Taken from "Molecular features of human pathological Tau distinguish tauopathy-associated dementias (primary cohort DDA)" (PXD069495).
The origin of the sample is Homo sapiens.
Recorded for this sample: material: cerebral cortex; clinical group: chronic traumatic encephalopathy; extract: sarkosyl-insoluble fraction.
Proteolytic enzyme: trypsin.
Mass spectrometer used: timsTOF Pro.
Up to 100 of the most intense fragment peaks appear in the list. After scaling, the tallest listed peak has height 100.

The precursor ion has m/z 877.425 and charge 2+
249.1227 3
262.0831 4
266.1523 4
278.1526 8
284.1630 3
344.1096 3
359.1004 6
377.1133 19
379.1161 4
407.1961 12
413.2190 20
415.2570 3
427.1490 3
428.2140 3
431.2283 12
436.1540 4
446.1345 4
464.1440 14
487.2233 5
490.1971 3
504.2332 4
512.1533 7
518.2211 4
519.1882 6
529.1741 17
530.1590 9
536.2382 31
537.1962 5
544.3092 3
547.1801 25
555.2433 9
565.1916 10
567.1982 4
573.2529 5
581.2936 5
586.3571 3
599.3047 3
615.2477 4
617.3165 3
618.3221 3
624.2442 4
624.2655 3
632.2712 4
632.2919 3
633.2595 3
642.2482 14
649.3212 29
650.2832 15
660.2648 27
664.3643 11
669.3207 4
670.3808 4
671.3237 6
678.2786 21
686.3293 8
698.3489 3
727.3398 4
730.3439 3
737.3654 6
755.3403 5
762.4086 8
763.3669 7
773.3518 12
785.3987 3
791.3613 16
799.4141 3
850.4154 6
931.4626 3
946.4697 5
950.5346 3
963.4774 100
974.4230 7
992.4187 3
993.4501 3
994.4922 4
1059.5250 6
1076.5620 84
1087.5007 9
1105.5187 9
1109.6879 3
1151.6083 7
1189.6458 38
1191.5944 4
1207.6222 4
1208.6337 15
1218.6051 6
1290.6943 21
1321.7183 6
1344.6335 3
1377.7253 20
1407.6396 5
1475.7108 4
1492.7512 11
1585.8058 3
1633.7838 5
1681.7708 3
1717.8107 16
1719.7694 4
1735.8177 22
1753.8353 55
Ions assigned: y2 at 278.1526; y3 at 407.1961; y4 at 536.2382; y5 at 649.3212; y6 at 762.4086; y8 at 963.4774; y9 at 1076.5620; y10 at 1189.6458; y11 at 1290.6943; y12 at 1377.7253; y13 at 1492.7512; b2 at 262.0831; b3 at 377.1133; b4 at 464.1440; b5 at 565.1916; b6 at 678.2786; b7 at 791.3613; b10 at 1105.5187; b11 at 1218.6051; y4-H2O at 518.2211; y5-NH3 at 632.2919; y9-NH3 at 1059.5250; y13-NH3 at 1475.7108; b3-H2O at 359.1004; b4-H2O at 446.1345; b5-H2O at 547.1801; b6-H2O at 660.2648; b7-H2O at 773.3518; b9-H2O at 974.4230; b10-H2O at 1087.5007; a5 at 537.1962; a6 at 650.2832; a7 at 763.3669; p at 1753.8353; int(STLL) at 415.2570
Rank 1: C(+71.04)SDSTLLSNLLEEMK (prob. 99%)
PTMs: propionamide on C1; Molecular formula: C72H124N18O28S2; Bond coverage: 11 of 14; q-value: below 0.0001; Protein match: AP-3 complex subunit delta-1 (AP3D1, O14617); Protein positions: 1133-1147; Species: Homo sapiens; Residues whose order the peaks leave open: C1-S2, S8-N9, M14-K15